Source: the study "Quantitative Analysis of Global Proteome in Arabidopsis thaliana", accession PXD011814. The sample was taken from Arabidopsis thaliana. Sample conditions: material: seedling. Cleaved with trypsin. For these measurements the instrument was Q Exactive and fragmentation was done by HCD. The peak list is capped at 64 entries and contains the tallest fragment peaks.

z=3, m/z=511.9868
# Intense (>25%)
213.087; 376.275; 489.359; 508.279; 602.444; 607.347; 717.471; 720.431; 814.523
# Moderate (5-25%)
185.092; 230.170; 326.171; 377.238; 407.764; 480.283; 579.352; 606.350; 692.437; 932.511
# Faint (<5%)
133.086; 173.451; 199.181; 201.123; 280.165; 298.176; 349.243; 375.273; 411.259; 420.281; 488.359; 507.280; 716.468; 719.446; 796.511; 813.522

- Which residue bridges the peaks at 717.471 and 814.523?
  The peaks are 97.052 apart, matching proline (P) with residue mass 97.053.

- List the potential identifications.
  (+229.16)-FMVIPDILK(+229.16) (almost certain)

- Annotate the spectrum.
  m/z 185.092: PD-CO internal
m/z 213.087: PD internal
m/z 230.170: cleaved tag
m/z 326.171: IPD internal
m/z 349.243: a1
m/z 376.275: y1
m/z 377.238: b1
m/z 407.764: y5(2+)
m/z 480.283: a2
m/z 489.359: y2
m/z 508.279: b2
m/z 602.444: y3
m/z 607.347: b3
m/z 692.437: a4
m/z 717.471: y4
m/z 720.431: b4
m/z 796.511: y5-H2O
m/z 814.523: y5
m/z 932.511: b6